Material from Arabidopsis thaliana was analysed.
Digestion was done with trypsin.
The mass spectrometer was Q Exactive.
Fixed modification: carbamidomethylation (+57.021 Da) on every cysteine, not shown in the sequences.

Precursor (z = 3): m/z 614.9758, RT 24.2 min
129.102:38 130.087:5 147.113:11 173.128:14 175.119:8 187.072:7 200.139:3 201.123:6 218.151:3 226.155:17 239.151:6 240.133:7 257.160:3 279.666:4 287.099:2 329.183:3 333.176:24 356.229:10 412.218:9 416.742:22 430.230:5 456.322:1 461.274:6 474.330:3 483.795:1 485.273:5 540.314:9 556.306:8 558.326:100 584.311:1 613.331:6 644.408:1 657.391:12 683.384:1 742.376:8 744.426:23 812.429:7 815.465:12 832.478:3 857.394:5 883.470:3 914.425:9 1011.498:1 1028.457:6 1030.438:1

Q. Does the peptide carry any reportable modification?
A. No, nothing to report.

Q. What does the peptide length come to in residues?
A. 18 amino acid residues.

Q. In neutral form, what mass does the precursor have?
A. It is 1841.906 Da, since (m/z − 1.00728) × 3 gives that value.

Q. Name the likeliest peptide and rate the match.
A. KQVEAGEDGNASVPKGEK
Probability: 99%

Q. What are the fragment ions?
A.
y1-H2O: 129.10
y1-NH3: 130.09
y1: 147.11
internal GE: 187.07
internal PK: 226.16
b2-H2O: 239.15
b2-NH3: 240.13
b2: 257.16
y5++: 279.67
internal DGN: 287.10
y3: 333.18
b3: 356.23
internal PKGE: 412.22
y4: 461.27
b4: 485.27
y5-H2O: 540.31
b5: 556.31
y5: 558.33
b6: 613.33
y6: 657.39
b7: 742.38
y7: 744.43
y8: 815.47
b8: 857.39
b9: 914.43
b10: 1028.46

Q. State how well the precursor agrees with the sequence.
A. The calculated m/z is 614.9779, so the error is -3.4 ppm.